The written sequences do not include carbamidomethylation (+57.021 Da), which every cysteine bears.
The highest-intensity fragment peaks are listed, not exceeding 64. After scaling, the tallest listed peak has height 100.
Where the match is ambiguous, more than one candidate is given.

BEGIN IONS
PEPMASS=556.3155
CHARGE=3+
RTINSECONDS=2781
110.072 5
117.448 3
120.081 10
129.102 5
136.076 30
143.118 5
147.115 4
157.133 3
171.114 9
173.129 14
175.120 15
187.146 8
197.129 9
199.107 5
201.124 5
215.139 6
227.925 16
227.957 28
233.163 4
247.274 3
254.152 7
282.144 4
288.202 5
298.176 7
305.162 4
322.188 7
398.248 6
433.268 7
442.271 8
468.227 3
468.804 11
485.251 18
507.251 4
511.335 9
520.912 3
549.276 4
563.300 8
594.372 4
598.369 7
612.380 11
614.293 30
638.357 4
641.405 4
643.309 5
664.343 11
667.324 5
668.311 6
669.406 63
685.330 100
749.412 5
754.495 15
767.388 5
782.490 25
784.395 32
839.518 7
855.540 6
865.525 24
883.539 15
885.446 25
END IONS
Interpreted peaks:
  175.120 y1
  322.188 y2
  485.251 y3
  614.293 y4
  685.330 y5
  784.395 y6
  885.446 y7
  398.248 b4
  511.335 b5
  612.380 b6
  669.406 b7
  782.490 b8
  883.539 b9
  442.271 b9^2
  305.162 y2-17
  468.227 y3-17
  667.324 y5-18
  668.311 y5-17
  594.372 b6-18
  298.176 b6-17^2
  865.525 b9-18
  433.268 b9-18^2
  641.405 a7
  754.495 a8
  855.540 a9
  143.118 internal VA-28
  171.114 internal VA
  173.129 internal TV-28
  187.146 internal LT-28
  197.129 internal LT-18
  201.124 internal TV
  215.139 internal LT
  120.081 imm F
  136.076 imm Y
Best hit: ARVALTGLTVAEYFR
Reliability: 0.99
Next best: none in contention
Modified residues: none | Chemical formula: C76H123N21O21 | Calculated mass: 1665.9202 Da | Error: +2.7 ppm | Bond coverage: 11 of 14 | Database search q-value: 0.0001 | Precursor neutral mass: 1665.925 Da

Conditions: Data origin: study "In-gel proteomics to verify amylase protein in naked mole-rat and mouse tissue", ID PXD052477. Species listed for the study: Mus musculus and Heterocephalus glaber. Experimental condition: extract: in-gel tryptic digest. The sample was digested using trypsin. Run on Orbitrap Exploris 480, fragmented with HCD.